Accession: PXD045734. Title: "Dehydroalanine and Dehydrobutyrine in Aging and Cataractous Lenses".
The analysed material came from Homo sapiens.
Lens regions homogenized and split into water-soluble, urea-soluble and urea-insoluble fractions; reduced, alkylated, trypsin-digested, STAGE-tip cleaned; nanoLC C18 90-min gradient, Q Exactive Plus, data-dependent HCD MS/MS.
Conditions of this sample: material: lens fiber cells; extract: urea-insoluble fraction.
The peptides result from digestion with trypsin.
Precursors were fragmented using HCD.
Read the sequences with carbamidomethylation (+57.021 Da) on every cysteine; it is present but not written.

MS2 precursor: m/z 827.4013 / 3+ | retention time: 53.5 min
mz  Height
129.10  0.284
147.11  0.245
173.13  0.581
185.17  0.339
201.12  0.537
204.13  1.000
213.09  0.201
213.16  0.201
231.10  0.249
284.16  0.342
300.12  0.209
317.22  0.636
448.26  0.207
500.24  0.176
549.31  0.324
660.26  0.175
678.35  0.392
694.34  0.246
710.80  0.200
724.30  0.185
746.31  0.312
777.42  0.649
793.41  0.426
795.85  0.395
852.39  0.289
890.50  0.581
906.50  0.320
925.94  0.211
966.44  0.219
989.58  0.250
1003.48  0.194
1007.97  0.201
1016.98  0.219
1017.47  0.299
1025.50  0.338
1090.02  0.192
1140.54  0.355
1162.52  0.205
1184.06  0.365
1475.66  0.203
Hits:
  ISTESIQTYEETAVIVETMIGK and a potassium ion in place of a proton (+37.956 Da), position not fixed by the fragments | fairly confident, 90%
Observed mass: 2479.182 Da
Labelled peaks: 204.13 y2; 777.42 y7; 317.22 y3; 890.50 y8; 173.13 a2; 201.12 b2; 678.35 y6; 1184.06 y21++; 1140.54 y20++; 284.16 b3-H2O; 185.17 int. VI-CO; 1025.50 y18++; 549.31 y5; 129.10 y1-H2O; 989.58 y9; 231.10 int. TE; 147.11 y1; 1016.98 y18-NH3++; 448.26 y4; 213.09 int. TE-H2O; 213.16 int. VI; 1090.02 y19++; 500.24 b5-H2O